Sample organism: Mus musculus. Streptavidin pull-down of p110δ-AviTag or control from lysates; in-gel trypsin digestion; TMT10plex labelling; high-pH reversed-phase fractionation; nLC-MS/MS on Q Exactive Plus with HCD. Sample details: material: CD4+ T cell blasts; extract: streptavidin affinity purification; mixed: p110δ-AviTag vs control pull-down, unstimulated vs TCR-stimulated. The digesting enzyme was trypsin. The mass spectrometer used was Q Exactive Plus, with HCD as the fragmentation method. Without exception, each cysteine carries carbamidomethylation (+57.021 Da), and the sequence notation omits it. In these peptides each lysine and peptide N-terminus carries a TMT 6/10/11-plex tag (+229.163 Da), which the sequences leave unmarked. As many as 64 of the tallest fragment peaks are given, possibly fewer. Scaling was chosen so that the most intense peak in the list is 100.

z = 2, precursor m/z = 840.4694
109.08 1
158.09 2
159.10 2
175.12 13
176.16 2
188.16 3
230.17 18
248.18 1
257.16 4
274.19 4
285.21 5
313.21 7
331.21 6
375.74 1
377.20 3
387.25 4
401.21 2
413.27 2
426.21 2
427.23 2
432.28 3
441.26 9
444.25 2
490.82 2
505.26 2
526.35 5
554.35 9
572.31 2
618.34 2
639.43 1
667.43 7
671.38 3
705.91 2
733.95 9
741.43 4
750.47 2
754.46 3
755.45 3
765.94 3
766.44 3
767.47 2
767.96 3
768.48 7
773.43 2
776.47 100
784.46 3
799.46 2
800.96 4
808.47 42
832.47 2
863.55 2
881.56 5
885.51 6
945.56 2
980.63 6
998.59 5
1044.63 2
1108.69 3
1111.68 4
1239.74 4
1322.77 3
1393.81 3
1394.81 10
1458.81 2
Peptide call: M[+15.9949]QLLTLVQSM[+15.9949]VR, probability 90%
PTMs: oxidation on M1 and oxidation on M10
Elemental formula: C69[13C]4H131N18[15N]O21S2
Precursor mass error: -4.2 ppm
Cleavages seen: 8 of 11
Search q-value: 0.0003
Protein: GTPase IMAP family member 4 (Gimap4, Q99JY3)
Location: 203-214
Measured neutral mass: 1678.924 Da
Residues whose order the peaks leave open: L4-T5, Q8-M10
Matched peaks: 808.47 precursor-CH4SO^2, 230.17 cleaved tag, 175.12 y1, 554.35 b3-CH4SO, 441.26 b2-CH4SO, 667.43 b4-CH4SO, 768.48 b5-CH4SO, 885.51 y8-CH4SO, 980.63 b7-CH4SO, 881.56 b6-CH4SO, 998.59 y9-CH4SO, 274.19 y2, 1239.74 y11-CH4SO, 1111.68 y10-CH4SO, 257.16 y2-NH3, 377.20 b1, 1108.69 b8-CH4SO, 784.46 y7-CH4SO, 671.38 y6-CH4SO, 618.34 b3, 505.26 b2, 1044.63 b7, 158.09 y1-NH3, 945.56 b6, 572.31 y5-CH4SO, 832.47 b5, 444.25 y4-CH4SO